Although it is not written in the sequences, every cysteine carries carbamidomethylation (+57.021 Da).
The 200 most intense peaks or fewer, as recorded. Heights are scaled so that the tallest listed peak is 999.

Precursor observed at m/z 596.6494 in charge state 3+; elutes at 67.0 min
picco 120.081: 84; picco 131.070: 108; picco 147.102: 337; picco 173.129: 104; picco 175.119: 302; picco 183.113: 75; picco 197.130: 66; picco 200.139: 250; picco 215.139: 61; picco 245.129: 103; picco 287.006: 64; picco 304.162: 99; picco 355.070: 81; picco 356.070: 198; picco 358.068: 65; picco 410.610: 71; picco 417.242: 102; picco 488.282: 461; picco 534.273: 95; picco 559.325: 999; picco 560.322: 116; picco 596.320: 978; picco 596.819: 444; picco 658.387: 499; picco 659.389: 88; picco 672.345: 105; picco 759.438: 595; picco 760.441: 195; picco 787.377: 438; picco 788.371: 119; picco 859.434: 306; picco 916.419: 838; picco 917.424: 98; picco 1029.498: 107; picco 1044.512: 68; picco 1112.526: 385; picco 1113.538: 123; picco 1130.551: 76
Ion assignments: 175.12: y1 | 304.16: y2 | 417.24: y3 | 488.28: y4 | 559.33: y5 | 658.39: y6 | 759.44: y7 | 672.35: b5 | 787.38: b6 | 916.42: b7 | 1029.50: b8 | 1130.55: b9 | 1112.53: b9-H2O | 197.13: int. TL-H2O | 215.14: int. TL | 659.39: y6 isotope | 760.44: y7 isotope | 917.42: b7 isotope | 1113.54: b9-H2O isotope
Peptide matches: {"DRWTLDELTVAAIER": "99%"}
PTMs: none | Monoisotopic mass: 1786.9214 Da | Explained intensity: 61% | Bond coverage: 10 of 14 | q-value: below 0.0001 | From protein: Cytoplasmic protein (BruAb2_0443, Q578R7) | Residues: 113-127 | Organism: Brucella abortus | Neutral mass: 1786.926 Da | Residues the ladder does not order: D1-L5

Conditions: Sample species: Brucella abortus. Sample conditions: strain: 104-M; material: cells. Protease for the digest: trypsin. Mass spectrometer used: Q Exactive.